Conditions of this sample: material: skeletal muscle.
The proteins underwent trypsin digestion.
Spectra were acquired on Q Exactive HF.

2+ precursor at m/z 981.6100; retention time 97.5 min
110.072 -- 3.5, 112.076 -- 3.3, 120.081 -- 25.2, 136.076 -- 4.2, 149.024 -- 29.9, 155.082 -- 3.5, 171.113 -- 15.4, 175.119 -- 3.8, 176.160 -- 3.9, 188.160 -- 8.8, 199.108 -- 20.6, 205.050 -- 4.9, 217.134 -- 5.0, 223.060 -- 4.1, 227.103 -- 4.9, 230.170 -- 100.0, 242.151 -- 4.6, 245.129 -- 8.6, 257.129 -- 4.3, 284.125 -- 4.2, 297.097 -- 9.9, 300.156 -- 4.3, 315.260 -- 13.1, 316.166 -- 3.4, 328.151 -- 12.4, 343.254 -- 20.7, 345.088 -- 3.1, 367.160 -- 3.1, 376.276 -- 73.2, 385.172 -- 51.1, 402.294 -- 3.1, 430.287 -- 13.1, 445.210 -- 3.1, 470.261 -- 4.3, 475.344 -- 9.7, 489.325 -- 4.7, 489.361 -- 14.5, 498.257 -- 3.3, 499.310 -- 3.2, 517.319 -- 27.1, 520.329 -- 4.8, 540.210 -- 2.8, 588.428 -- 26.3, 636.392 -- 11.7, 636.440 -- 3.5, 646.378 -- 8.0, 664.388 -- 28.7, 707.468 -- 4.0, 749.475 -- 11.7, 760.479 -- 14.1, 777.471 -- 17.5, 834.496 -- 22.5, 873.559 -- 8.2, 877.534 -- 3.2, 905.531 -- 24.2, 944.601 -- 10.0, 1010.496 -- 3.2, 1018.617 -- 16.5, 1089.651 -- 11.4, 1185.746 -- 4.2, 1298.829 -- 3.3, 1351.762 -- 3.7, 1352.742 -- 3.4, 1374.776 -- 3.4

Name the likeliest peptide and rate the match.
(+229.16)-LSSFIGAIAIGDLVK(+229.16)
Reliability: 0.99

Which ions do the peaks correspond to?
m/z 120.081: F immonium
m/z 171.113: int(IG)
m/z 230.170: cleaved tag
m/z 242.151: int(IGA)
m/z 315.260: a1
m/z 343.254: b1
m/z 376.276: y1
m/z 402.294: a2
m/z 430.287: b2
m/z 475.344: y2
m/z 489.325: a3
m/z 499.310: b3-H2O
m/z 517.319: b3
m/z 588.428: y3
m/z 636.392: a4
m/z 646.378: b4-H2O
m/z 664.388: b4
m/z 749.475: a5
m/z 760.479: y5
m/z 777.471: b5
m/z 834.496: b6
m/z 873.559: y6
m/z 877.534: a7
m/z 905.531: b7
m/z 944.601: y7
m/z 1018.617: b8
m/z 1089.651: b9
m/z 1185.746: y10
m/z 1298.829: y11
m/z 1374.776: b12

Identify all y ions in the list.
y1, y2, y3, y5, y6, y7, y10 and y11.